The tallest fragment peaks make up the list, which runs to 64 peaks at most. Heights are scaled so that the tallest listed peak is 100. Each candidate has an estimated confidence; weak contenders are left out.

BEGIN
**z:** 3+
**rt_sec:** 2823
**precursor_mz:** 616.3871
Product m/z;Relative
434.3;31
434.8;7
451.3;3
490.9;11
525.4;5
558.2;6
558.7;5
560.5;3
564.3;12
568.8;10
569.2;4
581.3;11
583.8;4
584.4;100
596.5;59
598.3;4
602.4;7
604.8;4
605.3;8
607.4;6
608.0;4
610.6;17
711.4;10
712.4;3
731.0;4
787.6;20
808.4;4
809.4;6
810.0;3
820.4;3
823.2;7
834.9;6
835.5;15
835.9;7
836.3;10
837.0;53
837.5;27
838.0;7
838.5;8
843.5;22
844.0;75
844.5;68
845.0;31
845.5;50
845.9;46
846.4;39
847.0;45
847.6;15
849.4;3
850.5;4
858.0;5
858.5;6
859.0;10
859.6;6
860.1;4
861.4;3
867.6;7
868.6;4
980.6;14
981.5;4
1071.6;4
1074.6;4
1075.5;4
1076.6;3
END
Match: [+304.2071]-K[+304.2071]QDRPVQLVR
Conf.: very likely
Elemental formula: C69[13C]14H145N21[15N]4O21 | Calculated mass: 1846.1398 Da | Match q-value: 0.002 | Protein: Putative carboxypeptidase (KY5_7109, A0A291QKS6) | Measured neutral mass: 1846.139 Da | Termini: one end was not made by the enzyme
Ions assigned: 434.3 [y7 2+]; 490.9 [b3 2+]; 568.8 [b4 2+]; 610.6 [precursor-H2O 3+]; 711.4 [y6]; 712.4 [y6 13C]; 731.0 [b7 2+]; 787.6 [b8 2+]; 837.0 [b9 2+]; 867.6 [y7]; 868.6 [y7 13C]; 980.6 [b3]; 981.5 [b3 13C]

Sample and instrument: Taxonomy: Streptomyces formicae. Experimental condition: material: whole-cell biomass; medium: SFM agar; time: 5 days growth. Digestion enzyme: trypsin. The fragmentation method was CID, and the measurements were made on Orbitrap Eclipse. MS2 resolution: low (0.5 m/z tolerance).